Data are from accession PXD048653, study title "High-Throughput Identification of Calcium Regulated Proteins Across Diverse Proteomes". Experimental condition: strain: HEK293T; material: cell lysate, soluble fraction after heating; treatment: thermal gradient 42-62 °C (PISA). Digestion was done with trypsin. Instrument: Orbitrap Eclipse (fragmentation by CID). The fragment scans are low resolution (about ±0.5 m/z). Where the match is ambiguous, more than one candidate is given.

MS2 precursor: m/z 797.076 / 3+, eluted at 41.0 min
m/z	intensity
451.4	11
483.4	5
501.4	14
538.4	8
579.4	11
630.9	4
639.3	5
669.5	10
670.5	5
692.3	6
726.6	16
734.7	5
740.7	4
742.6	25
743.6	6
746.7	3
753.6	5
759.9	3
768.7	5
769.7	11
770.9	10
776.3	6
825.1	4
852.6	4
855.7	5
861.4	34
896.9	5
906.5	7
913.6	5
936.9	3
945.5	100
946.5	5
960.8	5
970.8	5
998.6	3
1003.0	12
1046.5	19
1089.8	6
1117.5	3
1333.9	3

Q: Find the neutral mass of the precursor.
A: From (m/z − 1.00728) × 3 we get 2388.206 Da.

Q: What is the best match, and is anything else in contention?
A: LGQSDPAPLQHQM[+15.9949]DIYQK[+304.2071]
Conf.: 98%

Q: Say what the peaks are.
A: y11++ at 861.4, y3 at 742.6, b5 at 501.4, y1 at 451.4, y2 at 579.4, b7 at 669.5, y3 13C at 743.6, y5 at 970.8, b5-H2O at 483.4, b7 13C at 670.5, y4 at 855.7